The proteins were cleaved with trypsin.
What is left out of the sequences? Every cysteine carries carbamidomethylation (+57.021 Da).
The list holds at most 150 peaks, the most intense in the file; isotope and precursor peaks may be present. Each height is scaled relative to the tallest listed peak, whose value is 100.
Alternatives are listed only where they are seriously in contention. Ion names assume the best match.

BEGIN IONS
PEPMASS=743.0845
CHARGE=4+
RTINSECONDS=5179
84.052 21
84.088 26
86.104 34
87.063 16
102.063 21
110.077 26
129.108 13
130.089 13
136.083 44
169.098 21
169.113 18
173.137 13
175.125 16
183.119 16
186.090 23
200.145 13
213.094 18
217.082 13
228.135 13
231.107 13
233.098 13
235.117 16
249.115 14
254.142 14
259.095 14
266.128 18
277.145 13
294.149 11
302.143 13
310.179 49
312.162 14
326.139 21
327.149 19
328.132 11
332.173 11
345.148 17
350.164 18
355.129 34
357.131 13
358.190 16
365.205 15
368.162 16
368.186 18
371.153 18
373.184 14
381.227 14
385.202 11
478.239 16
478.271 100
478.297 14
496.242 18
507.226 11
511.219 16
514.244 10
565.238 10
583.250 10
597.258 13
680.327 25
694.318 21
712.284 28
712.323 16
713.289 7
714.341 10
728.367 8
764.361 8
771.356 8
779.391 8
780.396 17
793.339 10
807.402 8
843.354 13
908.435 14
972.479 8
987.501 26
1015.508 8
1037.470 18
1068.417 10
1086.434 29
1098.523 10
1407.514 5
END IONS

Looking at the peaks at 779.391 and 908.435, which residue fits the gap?
The interval measures 129.044 and matches glutamate (E), residue mass 129.043.

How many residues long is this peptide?
A total of 26 residues.

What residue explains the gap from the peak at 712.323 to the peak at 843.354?
The residue mass of methionine (M) is 131.040, which matches the gap of 131.031.

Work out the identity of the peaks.
mz,ion
130.089,y1-NH3
231.107,b2
310.179,y2
345.148,int(QSE)
350.164,b3-H2O
368.186,b3
371.153,int(SDPA)
381.227,y3
478.239,b4-H2O
478.271,y4
496.242,b4
565.238,b5-H2O
583.250,b5
680.327,y6
694.318,b6-H2O
712.323,b6
779.391,y7
843.354,b7
908.435,y8
1037.470,y9
1068.417,b9-H2O
1086.434,b9

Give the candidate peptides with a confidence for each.
#1 MVHQSEMENYNIGQASIEEVSDPAYK (0.99)